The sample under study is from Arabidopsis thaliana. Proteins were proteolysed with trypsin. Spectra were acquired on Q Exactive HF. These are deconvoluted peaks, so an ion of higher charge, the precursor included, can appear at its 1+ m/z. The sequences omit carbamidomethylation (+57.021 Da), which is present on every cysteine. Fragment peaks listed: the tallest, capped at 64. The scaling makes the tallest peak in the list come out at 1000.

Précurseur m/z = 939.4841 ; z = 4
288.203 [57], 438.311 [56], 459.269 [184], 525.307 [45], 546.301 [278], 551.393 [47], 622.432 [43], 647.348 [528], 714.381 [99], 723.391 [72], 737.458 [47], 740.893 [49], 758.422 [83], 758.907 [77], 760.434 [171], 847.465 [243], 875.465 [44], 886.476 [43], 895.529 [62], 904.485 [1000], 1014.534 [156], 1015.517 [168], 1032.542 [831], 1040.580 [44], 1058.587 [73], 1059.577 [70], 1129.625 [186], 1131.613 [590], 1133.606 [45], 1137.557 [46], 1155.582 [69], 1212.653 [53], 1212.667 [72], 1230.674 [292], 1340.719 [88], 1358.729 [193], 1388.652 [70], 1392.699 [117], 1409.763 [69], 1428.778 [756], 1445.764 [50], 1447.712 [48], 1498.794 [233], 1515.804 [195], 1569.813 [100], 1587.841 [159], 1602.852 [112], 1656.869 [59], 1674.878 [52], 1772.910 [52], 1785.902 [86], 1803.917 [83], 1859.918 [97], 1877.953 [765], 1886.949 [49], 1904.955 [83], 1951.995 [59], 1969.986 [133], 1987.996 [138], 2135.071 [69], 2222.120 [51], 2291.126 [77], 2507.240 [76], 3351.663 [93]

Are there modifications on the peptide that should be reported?
None.

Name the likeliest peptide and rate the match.
* KPVILADGTYATQSAASETTFSSPTVVQGSLTSGNLR (secure)

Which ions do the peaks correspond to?
904.485: y9
1032.542: y10
1877.953: prec++
1428.778: y14
1131.613: y11
647.348: y6
1230.674: b12
546.301: y5
847.465: y8
1498.794: b15-H2O
1515.804: y15
1358.729: b13
1129.625: b11
459.269: y4
760.434: y7
1015.517: y10-NH3
1587.841: b16
1014.534: y10-H2O
1987.996: b20-H2O
1602.852: y16
1569.813: b16-H2O
714.381: b14-H2O++
1340.719: b13-H2O
1785.902: b18-H2O
1803.917: b18
758.422: y15++
1904.955: b19
758.907: b15++
2507.240: b25-H2O
1058.587: b10
1212.667: b12-H2O
723.391: b14++
2135.071: b21-H2O
1155.582: y23++
895.529: b9
1951.995: y19
1656.869: b17-H2O
288.203: y2
438.311: b4
1674.878: b17
2222.120: b22-H2O
1445.764: b14
1886.949: b19-H2O
551.393: b5
737.458: b7
525.307: internal-PTVVQ
875.465: y17++
1040.580: b10-H2O
886.476: y9-H2O
622.432: b6

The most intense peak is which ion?
m/z 904.485 is labelled y9, which refers to the last 9 residues (GSLTSGNLR), charge 1+.

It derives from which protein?
Coatomer subunit beta-1 (At4g31480, Q9SV21), residues 511 to 547; the same sequence is also encoded elsewhere (other genes: 1).

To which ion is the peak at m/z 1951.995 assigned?
mz=1951.995; ion=y19; description=the last 19 residues (TTFSSPTVVQGSLTSGNLR), charge 1+